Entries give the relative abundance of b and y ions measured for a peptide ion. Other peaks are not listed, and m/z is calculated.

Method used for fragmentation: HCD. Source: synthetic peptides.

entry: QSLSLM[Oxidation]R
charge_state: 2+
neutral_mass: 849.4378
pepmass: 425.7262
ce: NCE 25
722.387 166 y6; 635.354 344 y5; 522.270 999 y4; 435.238 385 y3
361.697 7 y6^2+; 329.182 33 b3; 322.154 272 y2; 318.181 158 y5^2+
261.639 86 y4^2+; 216.098 103 b2; 175.119 103 y1
END

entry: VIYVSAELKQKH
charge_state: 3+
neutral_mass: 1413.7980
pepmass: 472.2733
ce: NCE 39
1202.653 2 y10; 1039.589 17 y9; 1003.582 3 b9; 940.521 116 y8
853.489 31 y7; 782.452 33 y6; 658.372 27 y11^2+; 653.409 55 y5
601.830 9 y10^2+; 540.325 75 y4; 520.298 31 y9^2+; 502.295 2 b9^2+
470.764 86 y8^2+; 427.248 34 y7^2+; 412.230 71 y3; 391.730 14 y6^2+
376.223 17 b3; 327.208 26 y5^2+; 284.172 89 y2; 270.666 6 y4^2+
213.160 182 b2; 156.077 999 y1
END

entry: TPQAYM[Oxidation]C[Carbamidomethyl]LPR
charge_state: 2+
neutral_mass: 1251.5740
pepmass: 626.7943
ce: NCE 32
1151.534 23 y9; 1054.481 342 y8; 981.417 11 b8; 926.422 917 y7
868.333 12 b7; 855.385 484 y6; 708.302 12 b6; 692.322 273 y5
576.270 999 y9^2+; 561.267 45 b5; 545.286 353 y4; 527.744 59 y8^2+
463.715 7 y7^2+; 428.196 82 y6^2+; 398.203 228 b4; 385.256 135 y3
346.665 49 y5^2+; 327.166 145 b3; 272.172 611 y2; 199.108 280 b2
175.119 105 y1
END

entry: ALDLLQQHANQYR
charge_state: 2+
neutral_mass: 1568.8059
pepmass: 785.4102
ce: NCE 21
1157.581 204 y9; 1044.497 446 y8; 990.537 233 b9; 919.500 189 b8
916.438 448 y7; 788.380 787 y6; 782.441 159 b7; 693.350 404 y11^2+
654.382 193 b6; 651.321 389 y5; 635.836 999 y10^2+; 580.284 264 y4
579.294 259 y9^2+; 526.324 254 b5; 466.241 170 y3; 413.239 275 b4
175.119 162 y1
END

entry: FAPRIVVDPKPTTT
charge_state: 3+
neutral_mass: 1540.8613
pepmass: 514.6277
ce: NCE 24
898.515 179 b8; 858.457 37 y8; 783.488 67 b7; 759.388 69 y7
711.909 89 b13^2+; 697.904 91 y13^2+; 684.419 132 b6; 662.385 999 y12^2+
661.385 38 b12^2+; 644.361 507 y6; 585.351 36 b5; 562.335 8 b10^2+
547.309 20 y5; 498.287 8 b9^2+; 472.267 9 b4; 449.761 58 b8^2+
429.732 6 y8^2+; 419.214 96 y4; 392.247 33 b7^2+; 380.198 18 y7^2+
342.713 88 b6^2+; 322.684 113 y6^2+; 293.179 14 b5^2+; 221.113 36 y2
219.113 316 b2; 120.066 192 y1
END

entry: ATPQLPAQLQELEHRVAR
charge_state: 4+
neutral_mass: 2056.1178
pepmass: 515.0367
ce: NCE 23
894.497 15 y15^2+; 830.468 66 y14^2+; 807.436 5 b8; 773.926 129 y13^2+
725.400 5 y12^2+; 689.881 25 y11^2+; 679.377 6 b7; 662.701 5 y17^3+
638.385 4 y5; 629.018 999 y16^3+; 628.343 4 b17^3+; 625.852 162 y10^2+
608.340 12 b6; 596.667 9 y15^3+; 569.310 205 y9^2+; 553.981 49 y14^3+
516.286 53 y13^3+; 511.287 9 b5; 505.281 103 y8^2+; 460.257 16 y11^3+
440.759 26 y7^2+; 417.570 30 y10^3+; 398.203 4 b4; 384.217 4 y6^2+
379.876 13 y9^3+; 319.696 9 y5^2+; 294.175 4 y7^3+; 175.119 4 y1
173.092 118 b2
END

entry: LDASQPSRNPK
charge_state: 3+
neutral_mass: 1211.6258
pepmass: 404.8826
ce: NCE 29
826.453 41 y7; 698.394 411 y6; 550.278 999 y10^2+; 492.765 548 y9^2+
457.246 123 y8^2+; 413.730 31 y7^2+; 349.701 90 y6^2+; 244.166 61 y2
229.118 119 b2; 147.113 35 y1
END

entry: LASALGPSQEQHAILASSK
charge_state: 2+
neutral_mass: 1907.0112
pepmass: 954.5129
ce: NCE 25
1516.812 121 b15; 1452.744 627 y14; 1403.728 104 b14; 1395.723 475 y13
897.971 95 y18^2+; 862.452 389 y17^2+; 818.936 250 y16^2+; 783.418 500 y15^2+
726.876 999 y14^2+; 698.365 336 y13^2+; 505.298 299 y5; 456.282 78 b5
392.214 138 y4; 343.198 129 b4; 321.177 89 y3
END

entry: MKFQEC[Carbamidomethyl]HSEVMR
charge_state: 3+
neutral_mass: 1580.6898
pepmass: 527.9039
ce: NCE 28
1048.434 18 b8; 1047.435 52 y8; 918.392 45 y7; 824.343 11 b6
758.361 39 y6; 725.832 236 y11^2+; 704.296 7 b11^2+; 664.312 16 b5
661.784 999 y10^2+; 638.776 11 b10^2+; 621.302 128 y5; 589.242 20 b9^2+
588.250 74 y9^2+; 535.270 16 b4; 534.270 45 y4; 524.721 57 b8^2+
524.221 58 y8^2+; 481.205 29 b7^2+; 459.700 60 y7^2+; 407.211 33 b3
405.228 25 y3; 379.684 29 y6^2+; 306.159 13 y2; 260.143 98 b2
175.119 34 y1
END

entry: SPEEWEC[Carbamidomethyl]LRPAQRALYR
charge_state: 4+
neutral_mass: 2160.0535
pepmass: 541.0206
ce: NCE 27
702.388 8 y11^2+; 692.014 164 y16^3+; 662.988 23 b16^3+; 659.664 999 y15^3+
616.649 570 y14^3+; 573.635 404 y13^3+; 522.303 13 y4; 511.609 142 y12^3+
487.780 39 y8^2+; 468.594 86 y11^3+; 443.177 50 b4; 439.254 17 y7^2+
314.135 67 b3; 185.092 172 b2; 175.119 27 y1
END

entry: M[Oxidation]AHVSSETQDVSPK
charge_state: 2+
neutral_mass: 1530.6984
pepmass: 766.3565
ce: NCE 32
1313.633 59 y12; 1288.547 125 b12; 1201.515 111 b11; 1176.574 495 y11
1102.447 257 b10; 1077.506 999 y10; 990.474 156 y9; 987.420 28 b9
903.442 30 y8; 859.361 33 b8; 774.399 111 y7; 758.314 100 b7
692.839 55 y13^2+; 657.320 671 y12^2+; 551.727 32 b10^2+; 545.293 61 y5
542.239 75 b5; 455.207 267 b4; 430.266 225 y4; 356.139 509 b3
331.198 418 y3; 244.166 726 y2; 219.080 16 b2; 147.113 101 y1
END

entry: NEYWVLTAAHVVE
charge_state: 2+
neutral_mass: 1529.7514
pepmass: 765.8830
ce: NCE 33
1287.673 82 y11; 1185.569 24 b10; 1124.610 201 y10; 938.531 265 y9
839.462 303 y8; 726.378 172 y7; 692.304 100 b5; 625.330 60 y6
593.235 213 b4; 554.293 103 y5; 483.256 277 y4; 407.156 999 b3
247.129 115 y2; 244.093 950 b2; 148.060 171 y1
END

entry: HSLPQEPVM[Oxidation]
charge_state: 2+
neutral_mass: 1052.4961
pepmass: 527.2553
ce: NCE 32
888.457 165 b8; 789.389 24 b7; 716.328 29 y6; 692.336 648 b6
563.294 182 b5; 491.217 16 y4; 435.235 21 b4; 362.174 566 y3
346.672 94 b6^2+; 338.182 284 b3; 282.150 56 b5^2+; 265.122 176 y2
225.098 193 b2; 218.121 7 b4^2+; 166.053 999 y1
END

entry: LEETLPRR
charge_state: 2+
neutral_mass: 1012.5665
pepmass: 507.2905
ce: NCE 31
900.490 84 y7; 839.462 244 b7; 771.447 293 y6; 642.405 162 y5
586.308 18 b5; 541.357 92 y4; 473.224 138 b4; 450.749 458 y7^2+
428.273 469 y3; 386.227 999 y6^2+; 372.177 125 b3; 331.220 18 y2
321.706 437 y5^2+; 271.182 82 y4^2+; 243.134 656 b2; 175.119 599 y1
END